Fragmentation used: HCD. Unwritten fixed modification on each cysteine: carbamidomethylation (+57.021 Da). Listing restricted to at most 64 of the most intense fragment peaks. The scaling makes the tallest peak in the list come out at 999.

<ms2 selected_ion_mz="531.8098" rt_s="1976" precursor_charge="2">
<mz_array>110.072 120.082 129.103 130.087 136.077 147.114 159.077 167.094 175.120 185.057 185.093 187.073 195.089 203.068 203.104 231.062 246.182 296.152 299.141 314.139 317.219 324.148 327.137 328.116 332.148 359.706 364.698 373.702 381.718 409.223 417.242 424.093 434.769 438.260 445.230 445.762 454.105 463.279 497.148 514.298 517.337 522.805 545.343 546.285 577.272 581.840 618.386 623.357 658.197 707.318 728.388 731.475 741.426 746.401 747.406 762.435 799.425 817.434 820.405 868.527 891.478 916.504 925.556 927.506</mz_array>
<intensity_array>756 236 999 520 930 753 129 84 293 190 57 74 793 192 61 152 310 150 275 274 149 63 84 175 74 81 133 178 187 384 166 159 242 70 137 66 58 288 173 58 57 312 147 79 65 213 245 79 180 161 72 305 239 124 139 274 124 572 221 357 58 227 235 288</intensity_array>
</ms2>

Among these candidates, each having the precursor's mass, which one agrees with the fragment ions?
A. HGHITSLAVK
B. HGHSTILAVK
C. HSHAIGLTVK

It is A, HGHITSLAVK.

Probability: 99%
Peak labels:
ion	m/z
H immonium	110.072
y1-H2O	129.103
y1-NH3	130.087
y1	147.114
a2	167.094
b2	195.089
y2	246.182
b3-H2O	314.139
y3	317.219
b3	332.148
b7-H2O++	364.698
b7++	373.702
b8++	409.223
y8++	434.769
b4	445.230
y9++	463.279
y5	517.337
p-H2O++	522.805
b5	546.285
y6	618.386
b7-H2O	728.388
y7	731.475
b7	746.401
b8-H2O	799.425
b8	817.434
y8	868.527
b9	916.504
y9	925.556